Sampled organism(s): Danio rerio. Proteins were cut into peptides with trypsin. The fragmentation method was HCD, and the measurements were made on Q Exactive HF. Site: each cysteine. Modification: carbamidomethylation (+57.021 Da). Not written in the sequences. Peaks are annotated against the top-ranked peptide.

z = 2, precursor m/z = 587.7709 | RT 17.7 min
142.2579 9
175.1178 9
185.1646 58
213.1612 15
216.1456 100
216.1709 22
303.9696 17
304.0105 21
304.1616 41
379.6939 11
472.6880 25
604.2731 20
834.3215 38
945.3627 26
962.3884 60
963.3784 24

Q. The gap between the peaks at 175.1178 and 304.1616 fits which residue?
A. Observed 129.0438, residue mass 129.0426, matched to glutamate (E).

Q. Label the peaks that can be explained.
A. y1 = 175.1178; y2 = 304.1616; y5 = 604.2731; y7 = 834.3215; y8 = 962.3884; b2 = 213.1612; y8-NH3 = 945.3627; y8-H2O²⁺ = 472.6880; a2 = 185.1646

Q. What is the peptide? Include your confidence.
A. LVQDDNADER
Estimated confidence: firm, 99%

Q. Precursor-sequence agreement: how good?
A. Calculation gives m/z 587.7704, hence an error of +0.9 ppm.

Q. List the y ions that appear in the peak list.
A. y1, y2, y5, y7 and y8.

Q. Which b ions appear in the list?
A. b2.

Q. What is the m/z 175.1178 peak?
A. The peak at m/z 175.1178 comes from y1, that is, the last residue (R), charge 1+.